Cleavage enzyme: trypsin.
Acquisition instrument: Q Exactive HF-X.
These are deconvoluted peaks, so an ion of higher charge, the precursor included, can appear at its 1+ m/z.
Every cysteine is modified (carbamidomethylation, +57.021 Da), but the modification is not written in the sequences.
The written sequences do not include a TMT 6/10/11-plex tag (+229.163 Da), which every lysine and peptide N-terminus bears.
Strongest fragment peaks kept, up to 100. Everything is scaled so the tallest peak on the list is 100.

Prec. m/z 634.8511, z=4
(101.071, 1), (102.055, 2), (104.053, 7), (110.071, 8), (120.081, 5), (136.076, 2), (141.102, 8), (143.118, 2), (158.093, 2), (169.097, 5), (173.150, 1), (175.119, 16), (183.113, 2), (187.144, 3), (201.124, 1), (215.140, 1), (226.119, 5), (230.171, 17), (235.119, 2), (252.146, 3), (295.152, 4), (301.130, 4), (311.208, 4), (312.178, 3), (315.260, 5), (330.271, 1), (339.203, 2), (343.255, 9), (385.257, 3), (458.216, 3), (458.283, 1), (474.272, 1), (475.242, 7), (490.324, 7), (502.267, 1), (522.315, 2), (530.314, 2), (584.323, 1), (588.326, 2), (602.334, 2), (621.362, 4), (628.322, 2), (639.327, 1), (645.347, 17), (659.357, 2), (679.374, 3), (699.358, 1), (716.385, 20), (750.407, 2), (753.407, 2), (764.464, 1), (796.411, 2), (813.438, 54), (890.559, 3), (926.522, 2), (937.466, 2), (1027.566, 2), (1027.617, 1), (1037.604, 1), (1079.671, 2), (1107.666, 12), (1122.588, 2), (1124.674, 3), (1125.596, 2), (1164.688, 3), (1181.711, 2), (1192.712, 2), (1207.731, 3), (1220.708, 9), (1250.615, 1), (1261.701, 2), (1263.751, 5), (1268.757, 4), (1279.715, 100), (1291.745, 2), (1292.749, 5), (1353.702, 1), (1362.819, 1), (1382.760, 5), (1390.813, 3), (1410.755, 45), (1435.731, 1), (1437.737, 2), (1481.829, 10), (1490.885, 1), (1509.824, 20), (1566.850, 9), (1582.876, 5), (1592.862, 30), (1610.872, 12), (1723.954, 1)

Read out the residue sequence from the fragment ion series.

Precursor neutral mass is 2535.375 Da (m/z 634.8511, charge state 4+).

Take water plus a proton (19.018) as the start and read the y series from the C-terminus:
y1 175.119: +156.101 = R
y2 312.178: +137.059 = H
y3 475.242: +163.064 = Y
y4 588.326: +113.084 = L/I
y5 645.347: +57.021 = G
y6 716.385: +71.038 = A
y7 813.438: +97.053 = P
y8 926.522: +113.084 = L/I
y9 1027.566: +101.044 = T
Remaining mass between the last y ion and MH+: 1508.82 = residues left unassigned

b ions: N-terminus first, starting mass one proton (1.007):
b1 343.255: +342.248 = L/I with the terminal +229.16
b2 490.324: +147.069 = F
b3 621.362: +131.038 = M
b4 750.407: +129.045 = E
b5 1107.666: +357.259 = K(+229.16)
b6 1164.688: +57.022 = G
b7 1279.715: +115.027 = D
b8 1410.755: +131.040 = M
b9 1509.824: +99.069 = V
b10 1610.872: +101.048 = T
b11 1723.954: +113.082 = L/I

IFMEKGDMVTLPAGIYHR is the matched peptide, and its calculated mass is 2535.375 Da. Note that the steps do not separate L from I.

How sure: very high, 99%
Explained peaks: 175.119 (y1) | 312.178 (y2) | 475.242 (y3) | 588.326 (y4) | 645.347 (y5) | 716.385 (y6) | 813.438 (y7) | 926.522 (y8) | 1027.566 (y9) | 343.255 (b1) | 490.324 (b2) | 621.362 (b3) | 750.407 (b4) | 1107.666 (b5) | 1164.688 (b6) | 1279.715 (b7) | 1410.755 (b8) | 1509.824 (b9) | 1610.872 (b10) | 1723.954 (b11) | 158.093 (y1-NH3) | 295.152 (y2-NH3) | 458.216 (y3-NH3) | 628.322 (y5-NH3) | 699.358 (y6-NH3) | 796.411 (y7-NH3) | 1261.701 (b7-H2O) | 1592.862 (b10-H2O) | 315.260 (a1) | 1079.671 (a5) | 1382.760 (a8) | 1481.829 (a9) | 1582.876 (a10) | 141.102 (internal-PA-CO) | 169.097 (internal-PA) | 183.113 (internal-VT-H2O) | 187.144 (internal-TL-CO) | 201.124 (internal-VT) | 215.140 (internal-TL) | 226.119 (internal-PAG) | 301.130 (internal-YH) | 339.203 (internal-LPAG) | 502.267 (internal-PAGIY) | 530.314 (internal-KGD) | 639.327 (internal-PAGIYH) | 659.357 (internal-EKGD) | 102.055 (imm(E)) | 104.053 (imm(M)) | 110.071 (imm(H)) | 120.081 (imm(F)) | 136.076 (imm(Y)) | 230.171 (tag ion)